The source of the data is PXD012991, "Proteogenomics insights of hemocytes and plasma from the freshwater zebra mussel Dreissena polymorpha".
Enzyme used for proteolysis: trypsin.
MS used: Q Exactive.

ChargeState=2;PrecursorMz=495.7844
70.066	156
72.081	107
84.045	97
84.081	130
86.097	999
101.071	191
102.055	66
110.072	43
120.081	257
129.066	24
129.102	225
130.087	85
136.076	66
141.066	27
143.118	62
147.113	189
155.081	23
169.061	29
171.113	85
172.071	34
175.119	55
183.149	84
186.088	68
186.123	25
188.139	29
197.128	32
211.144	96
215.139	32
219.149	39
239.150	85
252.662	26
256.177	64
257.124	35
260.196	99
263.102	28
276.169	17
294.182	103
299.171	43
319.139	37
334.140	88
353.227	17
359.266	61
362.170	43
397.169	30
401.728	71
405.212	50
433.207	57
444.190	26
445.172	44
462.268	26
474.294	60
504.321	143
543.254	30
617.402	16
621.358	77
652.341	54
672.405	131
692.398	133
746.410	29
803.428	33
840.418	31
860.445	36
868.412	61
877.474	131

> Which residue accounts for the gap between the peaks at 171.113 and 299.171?
For a gap of 128.058, the match is glutamine (Q), with residue mass 128.059.

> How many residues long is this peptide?
Residues: 9.

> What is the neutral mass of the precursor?
Take the m/z, subtract 1.00728, multiply what remains by 2, and you get 989.554 Da.

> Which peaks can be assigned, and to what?
147.113 (y1 +K), 260.196 (y2 +I), 359.266 (y3 +V), 474.294 (y4 +D), 621.358 (y5 +F), 692.398 (y6 +A), 877.474 (y8 +GQ), 171.113 (b2 +LG), 299.171 (b3 +Q), 129.102 (y1-H2O), 130.087 (y1-NH3), 803.428 (y7-NH3), 401.728 (y7-H2O²⁺), 860.445 (y8-NH3), 143.118 (a2), 186.088 (int(GQ)), 257.124 (int(GQA)), 263.102 (int(FD)), 334.140 (int(AFD)), 362.170 (int(FDV)), 433.207 (int(AFDV)), 72.081 (imm(V)), 84.045 (imm(Q-NH3)), 84.081 (imm(K-NH3)), 86.097 (imm(L/I)), 101.071 (imm(Q)), 120.081 (imm(F))

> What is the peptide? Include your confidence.
LGQAFDVIK
Assignment confidence: confident